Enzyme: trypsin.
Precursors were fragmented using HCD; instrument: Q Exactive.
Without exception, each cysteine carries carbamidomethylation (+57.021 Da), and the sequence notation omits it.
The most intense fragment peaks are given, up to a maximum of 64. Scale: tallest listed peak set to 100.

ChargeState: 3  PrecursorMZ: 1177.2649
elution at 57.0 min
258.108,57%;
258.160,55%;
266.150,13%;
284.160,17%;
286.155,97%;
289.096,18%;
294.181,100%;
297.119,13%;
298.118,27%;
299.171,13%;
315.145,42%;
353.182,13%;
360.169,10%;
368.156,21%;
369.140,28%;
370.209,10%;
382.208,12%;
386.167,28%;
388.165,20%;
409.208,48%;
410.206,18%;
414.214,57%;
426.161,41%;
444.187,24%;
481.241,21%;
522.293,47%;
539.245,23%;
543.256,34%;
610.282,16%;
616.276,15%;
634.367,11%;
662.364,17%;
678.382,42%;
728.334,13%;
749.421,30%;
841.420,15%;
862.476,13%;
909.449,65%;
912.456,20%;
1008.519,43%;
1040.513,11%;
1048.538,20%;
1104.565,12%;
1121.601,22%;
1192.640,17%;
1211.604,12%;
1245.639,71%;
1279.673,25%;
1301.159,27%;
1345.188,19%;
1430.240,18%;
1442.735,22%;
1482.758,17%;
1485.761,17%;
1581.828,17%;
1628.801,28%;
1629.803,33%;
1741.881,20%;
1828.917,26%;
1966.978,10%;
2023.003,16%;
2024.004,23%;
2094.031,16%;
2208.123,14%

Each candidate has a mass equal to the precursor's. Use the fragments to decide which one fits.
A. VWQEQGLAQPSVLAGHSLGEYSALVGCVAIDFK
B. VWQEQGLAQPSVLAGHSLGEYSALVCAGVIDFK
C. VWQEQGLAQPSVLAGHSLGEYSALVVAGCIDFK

B.

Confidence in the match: very high
Peak identities: internal QE at 258.11 | a2 at 258.16 | internal PSV-H2O at 266.15 | internal PSV at 284.16 | b2 at 286.16 | internal CAG at 289.10 | y2 at 294.18 | internal QGL at 299.17 | internal WQ at 315.15 | internal QEQ-H2O at 368.16 | internal QGLA at 370.21 | internal QEQ at 386.17 | internal VCAG at 388.17 | y3 at 409.21 | b3 at 414.21 | internal WQE at 444.19 | y4 at 522.29 | b4 at 543.26 | y6 at 678.38 | b6 at 728.33 | y7 at 749.42 | b7 at 841.42 | y8 at 909.45 | b8 at 912.46 | y9 at 1008.52 | b9 at 1040.51 | y10 at 1121.60 | y11 at 1192.64 | y24^2 at 1245.64 | y12 at 1279.67 | y25-NH3^2 at 1301.16 | y26^2 at 1345.19 | y28^2 at 1430.24 | y13 at 1442.74 | y29-NH3^2 at 1485.76 | y15 at 1628.80 | y15 M+1 at 1629.80 | y16 at 1741.88 | y17 at 1828.92 | y19 at 2023.00 | y19 M+1 at 2024.00 | y20 at 2094.03